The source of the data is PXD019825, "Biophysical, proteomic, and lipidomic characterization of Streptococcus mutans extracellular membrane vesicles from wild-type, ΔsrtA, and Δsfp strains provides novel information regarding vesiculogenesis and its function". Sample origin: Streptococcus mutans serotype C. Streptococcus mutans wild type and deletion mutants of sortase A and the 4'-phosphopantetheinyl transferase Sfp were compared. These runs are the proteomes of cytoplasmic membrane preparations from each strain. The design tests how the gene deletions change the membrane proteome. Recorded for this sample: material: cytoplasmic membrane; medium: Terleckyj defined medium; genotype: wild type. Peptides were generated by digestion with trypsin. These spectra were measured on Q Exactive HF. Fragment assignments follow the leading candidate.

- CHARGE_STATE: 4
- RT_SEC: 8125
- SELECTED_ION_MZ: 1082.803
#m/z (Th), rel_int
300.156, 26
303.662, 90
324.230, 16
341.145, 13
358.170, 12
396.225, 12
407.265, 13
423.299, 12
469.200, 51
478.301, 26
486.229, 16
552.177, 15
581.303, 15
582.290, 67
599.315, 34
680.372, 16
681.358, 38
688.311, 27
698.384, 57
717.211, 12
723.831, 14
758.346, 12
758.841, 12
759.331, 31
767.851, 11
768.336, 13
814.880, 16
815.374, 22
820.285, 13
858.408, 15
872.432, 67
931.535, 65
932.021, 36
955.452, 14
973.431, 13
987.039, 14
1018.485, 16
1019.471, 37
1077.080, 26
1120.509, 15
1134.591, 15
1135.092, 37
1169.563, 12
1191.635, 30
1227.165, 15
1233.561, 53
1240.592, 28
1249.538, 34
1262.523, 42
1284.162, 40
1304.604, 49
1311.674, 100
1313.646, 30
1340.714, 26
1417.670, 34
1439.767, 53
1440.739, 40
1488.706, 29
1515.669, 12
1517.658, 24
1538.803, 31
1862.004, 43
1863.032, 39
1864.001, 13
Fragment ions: y3 (407.265), y4 (478.301), y11 (1311.674), y12 (1439.767), y13 (1538.803), y16^2 (931.535), y18^2 (1077.080), y19^2 (1134.591), y22^2 (1284.162), y23^2 (1340.714), b4 (358.170), b5 (486.229), b6 (599.315), b7 (698.384), b8 (858.408), b9 (973.431), b10 (1120.509), b11 (1249.538), y17-NH3^2 (987.039), b4-NH3 (341.145), b5-NH3 (469.200), b6-H2O (581.303), b6-NH3 (582.290), b7-H2O (680.372), b7-NH3 (681.358), b14-H2O (1517.658), int. LDA (300.156), int. C[+57.0215]DFE (552.177), y19^2 isotope (1135.092)
ID: QTGAQIVC[+57.0215]DFEGQTLLDALDYQPLLVKPNNHELEAIFK (prob. 90%)
PTMs: carbamidomethylation on C8; Formula: C194H303N49O61S; Calculated monoisotopic mass: 4327.1835 Da; Bonds covered: 18 of 37; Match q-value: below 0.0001; Order taken from the database: Q1-A4, G12-L15, D17-L19, Y21-Q22, P23-L25, P28-E34, I36-K38